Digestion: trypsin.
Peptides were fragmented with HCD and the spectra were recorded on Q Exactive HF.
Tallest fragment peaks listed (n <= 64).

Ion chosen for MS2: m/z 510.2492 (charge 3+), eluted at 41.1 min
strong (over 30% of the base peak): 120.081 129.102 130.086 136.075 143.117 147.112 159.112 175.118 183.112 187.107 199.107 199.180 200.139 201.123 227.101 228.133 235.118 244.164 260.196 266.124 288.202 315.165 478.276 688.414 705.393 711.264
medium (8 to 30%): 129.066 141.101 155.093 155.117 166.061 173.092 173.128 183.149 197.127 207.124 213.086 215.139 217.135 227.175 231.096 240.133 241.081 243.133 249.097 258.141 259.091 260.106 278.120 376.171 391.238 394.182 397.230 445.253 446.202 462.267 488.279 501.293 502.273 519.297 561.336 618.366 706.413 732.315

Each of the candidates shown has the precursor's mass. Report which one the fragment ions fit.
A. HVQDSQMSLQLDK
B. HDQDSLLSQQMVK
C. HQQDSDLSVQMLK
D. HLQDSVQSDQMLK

C, namely HQQDSDLSVQMLK. Matched fragment ions of the b and y series: 1 for A, 1 for B, 9 for C and 4 for D.

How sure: very strong
Identified fragments: 129.102 -> y1-H2O+, 130.086 -> y1-NH3+, 147.112 -> y1+, 249.097 -> b2-NH3+, 260.196 -> y2+, 266.124 -> b2+, 315.165 -> int SVQ, 376.171 -> b3-H2O+, 391.238 -> y3+, 394.182 -> b3+, 446.202 -> int SVQM, 502.273 -> y4-NH3+, 519.297 -> y4+, 618.366 -> y5+, 705.393 -> y6+, 711.264 -> b6+